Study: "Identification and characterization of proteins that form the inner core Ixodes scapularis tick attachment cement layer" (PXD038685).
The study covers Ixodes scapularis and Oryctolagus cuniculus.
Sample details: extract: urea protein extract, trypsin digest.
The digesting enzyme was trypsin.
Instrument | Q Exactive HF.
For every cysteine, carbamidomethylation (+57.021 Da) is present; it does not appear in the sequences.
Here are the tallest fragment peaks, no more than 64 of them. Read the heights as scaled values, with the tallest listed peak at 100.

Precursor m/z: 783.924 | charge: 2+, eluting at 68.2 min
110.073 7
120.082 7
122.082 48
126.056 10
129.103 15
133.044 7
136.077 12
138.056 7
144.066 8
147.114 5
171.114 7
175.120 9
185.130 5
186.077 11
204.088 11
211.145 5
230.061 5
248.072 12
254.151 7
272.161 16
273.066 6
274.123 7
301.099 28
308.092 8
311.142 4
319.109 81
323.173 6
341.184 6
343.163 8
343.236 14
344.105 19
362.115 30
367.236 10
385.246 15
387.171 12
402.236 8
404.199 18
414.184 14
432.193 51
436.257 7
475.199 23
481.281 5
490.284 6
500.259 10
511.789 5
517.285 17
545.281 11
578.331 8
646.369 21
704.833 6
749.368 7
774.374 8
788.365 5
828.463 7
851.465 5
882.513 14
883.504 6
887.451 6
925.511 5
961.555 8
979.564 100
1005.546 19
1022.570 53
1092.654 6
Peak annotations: y1 +K at 147.114 | y4 +PTG at 402.236 | y8 at 828.463 | y9 +P at 925.511 | y10 +P at 1022.570 | y10++ at 511.789 | b2 +CS at 248.072 | b3 +A at 319.109 | b4 +L at 432.193 | b5 +L at 545.281 | y1-H2O at 129.103 | y10-NH3 at 1005.546 | b2-H2O at 230.061 | b3-H2O at 301.099 | b4-H2O at 414.184 | a1 at 133.044 | a4 at 404.199 | a5 at 517.285 | internal SAL-H2O at 254.151 | internal SAL at 272.161 | internal SALL at 385.246
Leading candidate: CSALLPPPGTK(carb)PTGK [strong, 85%]
PTMs: carbamylation on K11; Chemical formula: C68H115N19O21S; Monoisotopic mass: 1565.8236 Da; Matched intensity: 43%; Protein match: Putative salivary protein (8037993, Q4PN05)